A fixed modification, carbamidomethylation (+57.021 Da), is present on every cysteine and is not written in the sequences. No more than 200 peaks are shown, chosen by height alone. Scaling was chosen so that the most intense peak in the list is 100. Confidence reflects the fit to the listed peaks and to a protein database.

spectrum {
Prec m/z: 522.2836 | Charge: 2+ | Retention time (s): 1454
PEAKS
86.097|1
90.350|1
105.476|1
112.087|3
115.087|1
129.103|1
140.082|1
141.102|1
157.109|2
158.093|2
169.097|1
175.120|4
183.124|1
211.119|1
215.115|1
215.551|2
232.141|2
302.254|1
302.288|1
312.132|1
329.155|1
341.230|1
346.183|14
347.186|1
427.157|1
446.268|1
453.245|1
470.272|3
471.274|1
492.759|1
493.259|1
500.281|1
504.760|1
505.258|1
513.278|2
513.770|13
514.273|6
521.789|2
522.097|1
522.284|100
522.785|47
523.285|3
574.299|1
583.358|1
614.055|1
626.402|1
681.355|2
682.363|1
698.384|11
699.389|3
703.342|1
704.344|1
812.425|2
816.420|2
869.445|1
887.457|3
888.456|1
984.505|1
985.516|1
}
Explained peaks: 175.120 (y(1) +R); 232.141 (y(2) +G); 346.183 (y(3) +N); 574.299 (y(5) +LN(+0.98)); 703.342 (y(6) +E); 816.420 (y(7) +I); 887.457 (y(8) +A); 341.230 (b(3) +RAI); 470.272 (b(4) +E); 583.358 (b(5) +L); 698.384 (b(6) +N(+0.98)); 812.425 (b(7) +N); 869.445 (b(8) +G); 157.109 (y(1)-H2O); 158.093 (y(1)-NH3); 215.115 (y(2)-NH3); 329.155 (y(3)-NH3); 211.119 (b(2)-NH3); 453.245 (b(4)-NH3); 681.355 (b(6)-NH3); 513.278 (p-H2O²⁺); 513.770 (p-NH3²⁺); 522.284 (p²⁺); 86.097 (imm L/I); 112.087 (imm R-NH3); 347.186 (y(3) iso1); 471.274 (b(4) iso1); 514.273 (p-NH3²⁺ iso1); 522.785 (p²⁺ iso1); 523.285 (p²⁺ iso2); 682.363 (b(6)-NH3 iso1); 699.389 (b(6) iso1); 704.344 (y(6) iso1); 888.456 (y(8) iso1)
Interpretation: RAIELN(+0.98)NGR
Probability: 0.99
Elemental formula: C42H74N16O15
Theoretical neutral mass: 1042.5520 Da
Precursor mass error: +0.7 ppm
Intensity explained: 92%
Bond coverage: 8 of 8
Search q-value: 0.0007
Residues whose order the peaks leave open: none

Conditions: Sample species: Ectocarpus siliculosus. Recorded for this sample: strain: Ec32; material: histones from isolated nuclei; extract: acid-extracted histones, SDS-PAGE gel band, protease digest. The sample was digested using trypsin. Instrument: Q Exactive HF-X (fragmentation by HCD).